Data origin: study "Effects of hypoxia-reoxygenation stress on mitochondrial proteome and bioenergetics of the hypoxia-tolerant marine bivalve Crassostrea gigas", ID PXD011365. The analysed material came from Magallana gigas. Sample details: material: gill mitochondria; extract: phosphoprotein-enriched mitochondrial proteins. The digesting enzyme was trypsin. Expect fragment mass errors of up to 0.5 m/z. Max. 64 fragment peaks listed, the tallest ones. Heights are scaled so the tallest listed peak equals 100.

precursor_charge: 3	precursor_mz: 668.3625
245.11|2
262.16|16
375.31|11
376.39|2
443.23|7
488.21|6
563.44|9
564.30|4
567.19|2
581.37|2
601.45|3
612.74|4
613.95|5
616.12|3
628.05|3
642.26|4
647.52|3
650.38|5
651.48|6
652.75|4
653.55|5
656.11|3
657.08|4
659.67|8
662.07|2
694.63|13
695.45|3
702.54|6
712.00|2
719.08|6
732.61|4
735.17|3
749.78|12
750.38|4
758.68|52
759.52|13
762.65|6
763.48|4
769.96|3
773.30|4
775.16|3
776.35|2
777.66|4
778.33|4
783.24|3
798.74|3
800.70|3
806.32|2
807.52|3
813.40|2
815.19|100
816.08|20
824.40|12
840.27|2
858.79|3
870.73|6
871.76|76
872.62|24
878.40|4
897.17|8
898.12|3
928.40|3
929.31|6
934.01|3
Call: FNIIQYVHPEIQNLFK, very high
Modified residues: none | Monoisotopic mass: 2002.0676 Da | Share of listed intensity explained: 54% | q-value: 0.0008 | Precursor neutral mass: 2002.066 Da
Labelled peaks:
245.11|2 <none>
262.16|16 <b2>
375.31|11 <b3>
376.39|2 <b3 isotope>
443.23|7 <none>
488.21|6 <b4>
563.44|9 <y9 2+>
564.30|4 <none>
567.19|2 <none>
581.37|2 <none>
601.45|3 <none>
612.74|4 <none>
613.95|5 <none>
616.12|3 <none>
628.05|3 <none>
642.26|4 <none>
647.52|3 <none>
650.38|5 <none>
651.48|6 <none>
652.75|4 <none>
653.55|5 <none>
656.11|3 <none>
657.08|4 <none>
659.67|8 <none>
662.07|2 <none>
694.63|13 <y11 2+>
695.45|3 <none>
702.54|6 <none>
712.00|2 <none>
719.08|6 <none>
732.61|4 <none>
735.17|3 <none>
749.78|12 <y12-H2O 2+ or y12-NH3 2+>
750.38|4 <none>
758.68|52 <y12 2+>
759.52|13 <none>
762.65|6 <none>
763.48|4 <none>
769.96|3 <none>
773.30|4 <none>
775.16|3 <none>
776.35|2 <none>
777.66|4 <none>
778.33|4 <none>
783.24|3 <none>
798.74|3 <none>
800.70|3 <none>
806.32|2 <none>
807.52|3 <none>
813.40|2 <none>
815.19|100 <y13 2+>
816.08|20 <none>
824.40|12 <none>
840.27|2 <none>
858.79|3 <none>
870.73|6 <none>
871.76|76 <y14 2+>
872.62|24 <none>
878.40|4 <b7>
897.17|8 <none>
898.12|3 <none>
928.40|3 <none>
929.31|6 <none>
934.01|3 <none>